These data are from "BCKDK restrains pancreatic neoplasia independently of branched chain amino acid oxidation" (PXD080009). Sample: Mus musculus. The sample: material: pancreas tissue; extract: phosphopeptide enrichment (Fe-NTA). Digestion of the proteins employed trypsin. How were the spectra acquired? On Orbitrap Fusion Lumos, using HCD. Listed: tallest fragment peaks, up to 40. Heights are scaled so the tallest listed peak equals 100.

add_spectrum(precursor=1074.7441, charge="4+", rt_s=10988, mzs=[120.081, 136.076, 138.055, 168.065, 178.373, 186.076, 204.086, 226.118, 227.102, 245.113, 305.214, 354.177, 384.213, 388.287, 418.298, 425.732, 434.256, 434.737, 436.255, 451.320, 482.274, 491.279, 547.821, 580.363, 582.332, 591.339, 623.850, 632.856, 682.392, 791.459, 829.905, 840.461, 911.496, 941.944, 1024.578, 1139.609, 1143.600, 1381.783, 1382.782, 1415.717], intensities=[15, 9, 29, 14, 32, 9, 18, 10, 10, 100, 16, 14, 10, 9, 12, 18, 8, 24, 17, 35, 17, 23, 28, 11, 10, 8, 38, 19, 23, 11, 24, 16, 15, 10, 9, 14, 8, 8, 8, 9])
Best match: (tmtpro)-MPPHTILS(ph)TVPQQMFSDAGSGDDALDGDDDLVIDIPE (confidence 25%) / (tmtpro)-MPPHTILSTVPQQMFSDAGS(ph)GDDALDGDDDLVIDIPE (confidence 25%) / (tmtpro)-MPPHTILSTVPQQMFS(ph)DAGSGDDALDGDDDLVIDIPE (confidence 20%) / (tmtpro)-MPPHTILST(ph)VPQQMFSDAGSGDDALDGDDDLVIDIPE (confidence 10%)
Too few site-determining ions to place the modification firmly.
Measured neutral mass: 4294.947 Da
Marked peaks (top candidate):
- imm F, 120.081
- internal-PQ, 226.118
- y2-H2O, 227.102
- y2, 245.113
- intact tag, 305.214
- internal-PQQ, 354.177
- b4^2, 384.213
- b5-H2O^2, 425.732
- b5^2, 434.737
- b1, 436.255
- b6-H2O^2, 482.274
- b6^2, 491.279
- b7^2, 547.821
- b8-H3PO4^2, 582.332
- b9-H3PO4^2, 632.856
- b10-H3PO4^2, 682.392